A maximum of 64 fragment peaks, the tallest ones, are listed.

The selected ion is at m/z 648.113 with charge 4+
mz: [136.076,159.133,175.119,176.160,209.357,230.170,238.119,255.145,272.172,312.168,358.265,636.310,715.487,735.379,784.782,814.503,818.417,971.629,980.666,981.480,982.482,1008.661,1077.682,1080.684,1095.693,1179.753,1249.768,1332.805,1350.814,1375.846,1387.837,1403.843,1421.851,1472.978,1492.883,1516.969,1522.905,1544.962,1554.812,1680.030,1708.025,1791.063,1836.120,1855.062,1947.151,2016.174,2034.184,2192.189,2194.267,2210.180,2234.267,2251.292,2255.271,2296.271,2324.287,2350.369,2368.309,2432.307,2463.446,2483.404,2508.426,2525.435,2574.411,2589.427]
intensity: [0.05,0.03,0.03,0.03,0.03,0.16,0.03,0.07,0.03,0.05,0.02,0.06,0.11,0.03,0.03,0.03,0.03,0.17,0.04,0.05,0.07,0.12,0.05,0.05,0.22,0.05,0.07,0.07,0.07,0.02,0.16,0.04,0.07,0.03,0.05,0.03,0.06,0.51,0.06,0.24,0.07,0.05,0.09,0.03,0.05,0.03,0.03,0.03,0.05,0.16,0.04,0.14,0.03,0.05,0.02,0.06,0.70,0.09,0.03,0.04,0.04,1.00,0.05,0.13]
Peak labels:
| m/z | ion |
|---|---|
| 1544.962 | b8 |
| 1680.030 | a9 |
| 971.629 | b5 |
| 230.170 | whole tag |
| 2589.427 | prec |
| 1708.025 | b9 |
| 255.145 | y2-NH3 |
| 1554.812 | y12-CH4SO |
| 636.310 | y6 |
| 312.168 | y3-NH3 |
| 981.480 | y9-CH4SO |
| 136.076 | Y immonium |
| 1791.063 | b10-CH4SO |
| 1947.151 | b12-CH4SO |
| 175.119 | y1 |
| 735.379 | y7 |
| 1855.062 | b10 |
| 2034.184 | b13-CH4SO |
| 1516.969 | a8 |
| 238.119 | y4-NH3(2+) |
| 272.172 | y2 |
| 818.417 | y8-CH4SO |
| 358.265 | a2 |
Best hit: [+229.1629]-GVK[+229.1629]IDK[+229.1629]TDYM[+15.9949]VGSYGPR [strong, 90%]
Elemental formula: C107[13C]12H192N25[15N]3O33S | Share of listed intensity explained: 32% | Backbone bonds with an ion: 7 of 16 | Protein: Rho GDP-dissociation inhibitor 1 (ARHGDIA, P52565) | Protein positions: 136-152 | Order not shown by the fragments: G1-D5, K6-D8, G12-G15

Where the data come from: Taxon: Homo sapiens. Sample details: strain: SPC2 induced pluripotent stem cell line; material: iPSC-derived alveolar epithelial type 2 cells; time: day 113 of differentiation; medium: CK+DCI medium, 3D Matrigel alveolospheres. Digestion enzyme: trypsin. MS used: Q Exactive HF-X. Note that fragments of known charge are reported as if singly charged.